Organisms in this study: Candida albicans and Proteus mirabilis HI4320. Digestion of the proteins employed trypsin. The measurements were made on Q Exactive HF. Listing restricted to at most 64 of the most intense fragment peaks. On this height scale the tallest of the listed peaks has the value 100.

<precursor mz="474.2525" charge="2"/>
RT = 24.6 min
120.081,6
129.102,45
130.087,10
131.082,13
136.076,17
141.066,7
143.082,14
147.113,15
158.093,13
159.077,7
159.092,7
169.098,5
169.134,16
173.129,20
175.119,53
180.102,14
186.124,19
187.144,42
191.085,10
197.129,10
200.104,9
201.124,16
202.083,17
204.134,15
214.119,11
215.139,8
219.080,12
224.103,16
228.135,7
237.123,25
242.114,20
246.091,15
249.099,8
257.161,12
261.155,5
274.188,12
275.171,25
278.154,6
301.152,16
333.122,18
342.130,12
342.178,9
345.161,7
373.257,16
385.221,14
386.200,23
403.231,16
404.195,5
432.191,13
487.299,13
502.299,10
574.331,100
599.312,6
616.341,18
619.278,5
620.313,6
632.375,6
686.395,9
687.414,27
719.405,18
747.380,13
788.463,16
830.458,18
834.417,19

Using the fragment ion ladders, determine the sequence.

For precursor m/z 474.2525 and charge 2+: neutral mass 946.490 Da.

y ions: C-terminus first, starting mass water plus a proton (19.018):
y1 147.113: +128.095 = K
y2 204.134: +57.021 = G
y3 275.171: +71.037 = A
y4 403.231: +128.060 = Q
y5 502.299: +99.068 = V
y6 616.341: +114.042 = N
y7 747.380: +131.039 = M
y8 834.417: +87.037 = S
From: last y ion; to: whole peptide (MH+); difference: 113.08 = L/I

matched_peptide = ISMNVQAGK; calculated_mass = 946.491 Da. These steps cannot tell L from I.

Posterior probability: 99%
Identified fragments:
- y1-H2O, 129.10
- y3, 275.17
- y4-NH3, 386.20
- a2, 173.13
- y8, 834.42
- y2-H2O, 186.12
- internal-SMN, 333.12
- y6, 616.34
- y4, 403.23
- b2, 201.12
- y2, 204.13
- y1, 147.11
- y4-H2O, 385.22
- y7, 747.38
- internal-SMNV, 432.19
- y3-H2O, 257.16
- y5, 502.30
- y1-NH3, 130.09
- internal-NVQ, 342.18
- internal-MNV, 345.16
- y6-NH3, 599.31